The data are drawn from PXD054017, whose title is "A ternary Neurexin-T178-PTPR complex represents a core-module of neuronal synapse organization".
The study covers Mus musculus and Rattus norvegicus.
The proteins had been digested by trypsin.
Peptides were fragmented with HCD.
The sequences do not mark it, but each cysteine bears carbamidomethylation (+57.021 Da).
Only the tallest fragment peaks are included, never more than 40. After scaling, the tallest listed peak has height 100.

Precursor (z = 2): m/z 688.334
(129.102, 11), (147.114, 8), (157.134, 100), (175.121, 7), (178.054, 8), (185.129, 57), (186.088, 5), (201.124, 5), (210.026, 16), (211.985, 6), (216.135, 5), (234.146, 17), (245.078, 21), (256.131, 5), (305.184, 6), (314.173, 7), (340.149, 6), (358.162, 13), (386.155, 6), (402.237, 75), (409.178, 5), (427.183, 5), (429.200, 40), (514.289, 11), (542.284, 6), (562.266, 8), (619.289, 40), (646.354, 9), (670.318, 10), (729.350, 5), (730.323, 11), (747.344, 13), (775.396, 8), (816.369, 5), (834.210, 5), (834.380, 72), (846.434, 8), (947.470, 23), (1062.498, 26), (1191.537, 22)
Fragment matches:
* 147.114 = y1 +K
* 234.146 = y2 +S
* 305.184 = y3 +A
* 402.237 = y4 +P
* 562.266 = y5 +C
* 619.289 = y6 +G
* 747.344 = y7 +Q
* 834.380 = y8 +S
* 947.470 = y9 +I
* 1062.498 = y10 +D
* 1191.537 = y11 +E
* 185.129 = b2 +AI
* 314.173 = b3 +E
* 429.200 = b4 +D
* 542.284 = b5 +I
* 129.102 = y1-H2O
* 216.135 = y2-H2O
* 730.323 = y7-NH3
* 816.369 = y8-H2O
* 409.178 = y8-NH3++
* 157.134 = a2
* 514.289 = a5
* 186.088 = int QG
* 201.124 = int IS
* 245.078 = int ED
* 256.131 = int PAS
* 340.149 = int IED-H2O
* 358.162 = int IED
Call: AIEDISQGCPASK (confidence 99%)
Modified residues: only the fixed ones; Elemental formula: C56H94N16O22S; Intensity explained: 87%; Backbone bonds with an ion: 11 of 12; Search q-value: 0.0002; Organism: Rattus norvegicus